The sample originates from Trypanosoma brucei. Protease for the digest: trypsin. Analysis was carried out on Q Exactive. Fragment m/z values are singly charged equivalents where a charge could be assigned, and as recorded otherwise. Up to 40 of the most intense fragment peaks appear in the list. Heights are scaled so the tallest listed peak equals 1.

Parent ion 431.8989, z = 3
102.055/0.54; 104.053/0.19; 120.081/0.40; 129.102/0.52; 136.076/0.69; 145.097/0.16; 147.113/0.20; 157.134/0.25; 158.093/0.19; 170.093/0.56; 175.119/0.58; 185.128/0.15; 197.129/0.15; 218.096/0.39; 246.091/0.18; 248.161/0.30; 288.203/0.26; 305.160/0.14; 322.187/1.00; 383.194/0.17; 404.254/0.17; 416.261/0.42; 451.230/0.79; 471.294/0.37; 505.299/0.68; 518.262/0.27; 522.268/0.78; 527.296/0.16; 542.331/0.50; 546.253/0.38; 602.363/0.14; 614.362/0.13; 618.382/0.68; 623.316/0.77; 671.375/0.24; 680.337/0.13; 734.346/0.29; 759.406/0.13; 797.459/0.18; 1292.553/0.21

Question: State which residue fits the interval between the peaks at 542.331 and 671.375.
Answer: The residue mass of glutamate (E) is 129.043, which matches the gap of 129.044.

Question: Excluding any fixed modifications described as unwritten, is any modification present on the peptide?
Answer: No modification to report.

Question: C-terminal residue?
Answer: R = arginine.

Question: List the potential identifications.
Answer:
1. KALTGAETAEFR | 99%

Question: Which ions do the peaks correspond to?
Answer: y2 = 322.187, y3 = 451.230, y4 = 522.268, y5 = 623.316, y1 = 175.119, imm E = 102.055, b6 = 542.331, imm F = 120.081, b5 = 471.294, y6-H2O = 734.346, AL-CO internal = 157.134, b7 = 671.375, y1-NH3 = 158.093, AL internal = 185.128, y2-NH3 = 305.160